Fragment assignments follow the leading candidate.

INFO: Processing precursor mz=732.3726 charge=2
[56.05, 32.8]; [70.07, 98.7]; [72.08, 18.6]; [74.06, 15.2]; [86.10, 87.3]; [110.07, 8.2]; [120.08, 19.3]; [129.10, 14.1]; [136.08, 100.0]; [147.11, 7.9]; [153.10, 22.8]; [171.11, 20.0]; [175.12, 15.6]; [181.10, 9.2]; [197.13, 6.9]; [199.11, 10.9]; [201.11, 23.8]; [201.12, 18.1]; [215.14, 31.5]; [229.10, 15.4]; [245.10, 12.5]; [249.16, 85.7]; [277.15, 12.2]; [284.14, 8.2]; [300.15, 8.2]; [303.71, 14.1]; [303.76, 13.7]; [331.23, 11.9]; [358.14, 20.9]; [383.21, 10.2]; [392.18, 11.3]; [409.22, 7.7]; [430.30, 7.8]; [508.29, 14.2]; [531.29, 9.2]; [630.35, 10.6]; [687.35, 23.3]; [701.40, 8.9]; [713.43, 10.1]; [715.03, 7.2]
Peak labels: [(147.11, "y1"), (331.23, "y3"), (430.30, "y4"), (713.43, "y6"), (277.15, "b2"), (392.18, "b3"), (129.10, "y1-18"), (201.12, "y2-17"), (249.16, "a2"), (284.14, "internal PW"), (383.21, "internal PWV"), (70.07, "immonium P"), (72.08, "immonium V"), (74.06, "immonium T"), (86.10, "immonium L/I"), (136.08, "immonium Y")]
Rank 1: YIDETEPWVLAK
Probability: 0.99
Calculated mass: 1462.7344 Da
Source protein: Methionine--tRNA ligase (metG, A0A3F3HG39)
Organism: Fructobacillus tropaeoli
Order not shown by the fragments: Y1-I2, E4-E6, P7-W8, L10-A11

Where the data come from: organism=Fructobacillus tropaeoli. The study examines how the lactic acid bacterium Fructobacillus tropaeoli CRL 2034 makes selenoproteins. Cells were grown with 0 or 5 ppm selenium, and their cell-free extracts were separated by size-exclusion chromatography with selenium detection by ICP-MS. The main selenium peak was then digested and analysed by shotgun proteomics. The proteins had been digested by trypsin. Measured on Q Exactive HF (HCD).